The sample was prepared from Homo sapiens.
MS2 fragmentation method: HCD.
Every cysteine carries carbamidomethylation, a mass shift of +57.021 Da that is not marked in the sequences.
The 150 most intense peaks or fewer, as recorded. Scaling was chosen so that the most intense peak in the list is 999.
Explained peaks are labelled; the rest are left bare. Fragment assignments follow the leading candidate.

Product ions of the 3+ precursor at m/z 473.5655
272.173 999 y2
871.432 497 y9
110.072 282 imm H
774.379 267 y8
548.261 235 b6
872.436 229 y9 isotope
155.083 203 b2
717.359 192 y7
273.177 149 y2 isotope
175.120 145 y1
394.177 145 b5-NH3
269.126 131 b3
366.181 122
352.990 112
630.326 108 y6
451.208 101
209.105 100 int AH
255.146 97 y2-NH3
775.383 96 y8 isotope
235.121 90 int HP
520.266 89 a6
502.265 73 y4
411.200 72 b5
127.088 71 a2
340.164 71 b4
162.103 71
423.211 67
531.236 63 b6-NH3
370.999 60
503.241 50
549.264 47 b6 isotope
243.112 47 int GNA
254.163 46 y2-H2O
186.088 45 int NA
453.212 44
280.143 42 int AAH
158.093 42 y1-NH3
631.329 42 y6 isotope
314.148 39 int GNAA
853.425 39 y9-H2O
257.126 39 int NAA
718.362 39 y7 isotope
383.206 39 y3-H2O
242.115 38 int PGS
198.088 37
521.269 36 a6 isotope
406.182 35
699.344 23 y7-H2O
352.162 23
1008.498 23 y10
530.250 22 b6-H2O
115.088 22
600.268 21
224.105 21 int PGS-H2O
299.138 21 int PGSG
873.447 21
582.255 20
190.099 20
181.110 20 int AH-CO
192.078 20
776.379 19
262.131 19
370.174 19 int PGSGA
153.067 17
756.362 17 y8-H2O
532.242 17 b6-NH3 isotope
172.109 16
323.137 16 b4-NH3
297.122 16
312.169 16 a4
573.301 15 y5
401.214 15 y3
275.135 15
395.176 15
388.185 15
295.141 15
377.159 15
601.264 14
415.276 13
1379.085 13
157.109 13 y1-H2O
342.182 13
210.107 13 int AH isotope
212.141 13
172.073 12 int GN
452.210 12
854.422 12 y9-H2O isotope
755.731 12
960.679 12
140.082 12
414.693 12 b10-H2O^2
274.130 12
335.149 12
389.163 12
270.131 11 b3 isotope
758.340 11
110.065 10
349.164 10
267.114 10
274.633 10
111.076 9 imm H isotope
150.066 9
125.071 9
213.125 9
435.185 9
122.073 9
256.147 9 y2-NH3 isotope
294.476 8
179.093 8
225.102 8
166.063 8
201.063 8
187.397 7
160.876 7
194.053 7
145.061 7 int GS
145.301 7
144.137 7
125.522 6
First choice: PGNAAHPGSGATEPR
Confidence: 0.99
Modified residues: none
Elemental formula: C58H91N21O21
Precursor error: +3.4 ppm
Protein: Coiled-coil domain-containing protein 107 (CCDC107, Q8WV48)
Protein's organism: Homo sapiens
Measured neutral mass: 1417.675 Da